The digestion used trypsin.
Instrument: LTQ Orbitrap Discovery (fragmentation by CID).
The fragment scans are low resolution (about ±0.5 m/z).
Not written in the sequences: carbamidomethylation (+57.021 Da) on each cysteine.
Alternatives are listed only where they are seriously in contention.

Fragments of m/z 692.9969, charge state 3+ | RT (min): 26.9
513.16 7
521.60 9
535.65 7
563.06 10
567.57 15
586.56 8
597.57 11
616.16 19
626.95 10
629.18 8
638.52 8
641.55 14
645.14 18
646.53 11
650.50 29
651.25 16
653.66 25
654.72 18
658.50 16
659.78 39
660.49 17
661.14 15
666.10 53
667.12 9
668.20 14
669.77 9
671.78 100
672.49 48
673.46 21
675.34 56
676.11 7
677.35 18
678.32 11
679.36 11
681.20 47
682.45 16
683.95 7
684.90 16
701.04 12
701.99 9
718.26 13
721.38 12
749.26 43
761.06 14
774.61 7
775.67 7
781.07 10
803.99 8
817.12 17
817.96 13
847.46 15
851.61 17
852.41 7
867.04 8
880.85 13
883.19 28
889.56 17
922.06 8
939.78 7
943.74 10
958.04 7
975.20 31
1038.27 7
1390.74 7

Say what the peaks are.
y7: 774.61
y8: 889.56
y11++: 616.16
y13++: 749.26
y15++: 883.19
y16++: 939.78
y16+++: 626.95
y17++: 975.20
y17+++: 650.50
b6: 718.26
b7: 847.46
b9++: 521.60

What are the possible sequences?
1. KAIMHHEGHM[Oxidation]DDGLNLSR [0.98]

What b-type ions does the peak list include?
b6, b7 and b9.